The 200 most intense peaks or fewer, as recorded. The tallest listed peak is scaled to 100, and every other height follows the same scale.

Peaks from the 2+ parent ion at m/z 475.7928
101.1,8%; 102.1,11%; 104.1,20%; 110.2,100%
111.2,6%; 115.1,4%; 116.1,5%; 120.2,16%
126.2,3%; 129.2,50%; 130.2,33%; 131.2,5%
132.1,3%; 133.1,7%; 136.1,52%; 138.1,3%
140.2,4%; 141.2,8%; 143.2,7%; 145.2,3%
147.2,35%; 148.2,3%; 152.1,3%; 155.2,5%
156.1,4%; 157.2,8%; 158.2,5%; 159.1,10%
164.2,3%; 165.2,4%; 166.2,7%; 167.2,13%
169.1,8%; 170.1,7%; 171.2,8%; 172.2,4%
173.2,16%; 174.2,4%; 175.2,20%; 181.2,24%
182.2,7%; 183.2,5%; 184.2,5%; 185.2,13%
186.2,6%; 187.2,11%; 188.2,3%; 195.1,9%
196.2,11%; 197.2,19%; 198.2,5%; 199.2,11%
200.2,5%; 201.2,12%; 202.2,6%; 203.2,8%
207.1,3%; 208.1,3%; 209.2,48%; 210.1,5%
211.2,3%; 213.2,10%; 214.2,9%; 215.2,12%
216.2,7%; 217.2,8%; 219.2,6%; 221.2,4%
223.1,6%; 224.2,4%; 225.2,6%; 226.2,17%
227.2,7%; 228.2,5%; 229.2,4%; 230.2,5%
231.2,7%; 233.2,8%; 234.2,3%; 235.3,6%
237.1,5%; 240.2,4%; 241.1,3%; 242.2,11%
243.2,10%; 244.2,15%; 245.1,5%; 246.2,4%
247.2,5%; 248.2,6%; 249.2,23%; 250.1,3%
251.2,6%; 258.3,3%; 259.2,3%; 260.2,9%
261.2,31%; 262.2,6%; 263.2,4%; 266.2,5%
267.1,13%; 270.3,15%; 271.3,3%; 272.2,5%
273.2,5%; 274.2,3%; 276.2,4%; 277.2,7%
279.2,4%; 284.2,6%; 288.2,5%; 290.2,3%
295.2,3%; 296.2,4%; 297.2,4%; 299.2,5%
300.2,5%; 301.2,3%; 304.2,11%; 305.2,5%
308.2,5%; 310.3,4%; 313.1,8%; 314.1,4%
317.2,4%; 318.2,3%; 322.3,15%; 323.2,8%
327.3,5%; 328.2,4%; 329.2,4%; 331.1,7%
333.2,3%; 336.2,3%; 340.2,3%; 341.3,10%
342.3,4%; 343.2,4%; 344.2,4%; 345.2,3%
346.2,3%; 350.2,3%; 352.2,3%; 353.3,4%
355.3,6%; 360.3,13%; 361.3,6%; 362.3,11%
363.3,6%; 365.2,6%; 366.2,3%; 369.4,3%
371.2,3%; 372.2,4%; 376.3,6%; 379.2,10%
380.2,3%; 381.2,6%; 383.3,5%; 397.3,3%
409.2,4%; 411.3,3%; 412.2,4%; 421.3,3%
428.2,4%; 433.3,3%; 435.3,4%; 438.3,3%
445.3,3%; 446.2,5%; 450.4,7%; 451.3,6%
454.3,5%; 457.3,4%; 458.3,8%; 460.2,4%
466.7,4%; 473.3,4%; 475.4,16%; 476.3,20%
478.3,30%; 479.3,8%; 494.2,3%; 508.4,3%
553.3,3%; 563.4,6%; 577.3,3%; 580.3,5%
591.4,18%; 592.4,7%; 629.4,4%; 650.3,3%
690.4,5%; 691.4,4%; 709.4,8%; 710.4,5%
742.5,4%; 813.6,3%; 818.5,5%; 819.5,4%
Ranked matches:
1) HALGVIVNK, probability 99%
Cleavages seen: 8 of 8
Taxon: Apis mellifera
Ions assigned: y(1)-H2O+ (129.2); y(1)+ (147.2); a(2)+ (181.2); b(2)+ (209.2); y(2)-NH3+ (244.2); y(2)+ (261.2); b(3)-H2O+ (304.2); b(3)+ (322.3); y(3)+ (360.3); b(4)+ (379.2); b(4)+ M+1 (380.2); b(5)+ (478.3); b(5)+ M+1 (479.3); b(6)+ (591.4); b(6)+ M+1 (592.4); y(6)+ (629.4); b(7)+ (690.4); y(7)+ (742.5); y(8)+ (813.6)

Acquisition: Sample origin: Apis mellifera. Conditions of this sample: material: hemocytes; extract: cell-surface tryptic shaving peptides. Proteins were digested with trypsin. Run on Orbitrap Exploris 240, fragmented with HCD. Expect fragment mass errors of up to 0.5 m/z.